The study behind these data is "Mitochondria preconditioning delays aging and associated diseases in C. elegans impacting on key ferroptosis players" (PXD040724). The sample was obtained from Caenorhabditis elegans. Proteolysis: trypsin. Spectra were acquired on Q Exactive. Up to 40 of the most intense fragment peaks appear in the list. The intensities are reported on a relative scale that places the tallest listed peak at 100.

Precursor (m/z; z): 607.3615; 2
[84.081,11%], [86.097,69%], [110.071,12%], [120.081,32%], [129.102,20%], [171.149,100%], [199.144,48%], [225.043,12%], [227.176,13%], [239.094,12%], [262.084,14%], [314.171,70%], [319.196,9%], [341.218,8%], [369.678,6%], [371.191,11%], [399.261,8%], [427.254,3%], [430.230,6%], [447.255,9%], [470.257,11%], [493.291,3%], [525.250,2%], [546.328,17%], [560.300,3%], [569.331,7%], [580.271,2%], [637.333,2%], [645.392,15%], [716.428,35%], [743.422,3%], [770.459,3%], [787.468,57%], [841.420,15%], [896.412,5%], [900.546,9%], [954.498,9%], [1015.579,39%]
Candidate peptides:
* VVDIAAVVQTAK (prob. 99%)
Modified residues: none | Formula: C54H96N14O17 | Calculated monoisotopic mass: 1212.7078 Da | Mass error: +0.5 ppm | Cleavages seen: 8 of 11 | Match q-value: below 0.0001
Assignments: imm K-NH3 84.081, imm L/I 86.097, y1-H2O 129.102, a2 171.149, b2 199.144, b3 314.171, y3 319.196, internal AAVV 341.218, internal DIAA 371.191, a4 399.261, b4 427.254, y4-NH3 430.230, y4 447.255, y5 546.328, b6 569.331, y6 645.392, y7 716.428, y8 787.468, y9 900.546, y10 1015.579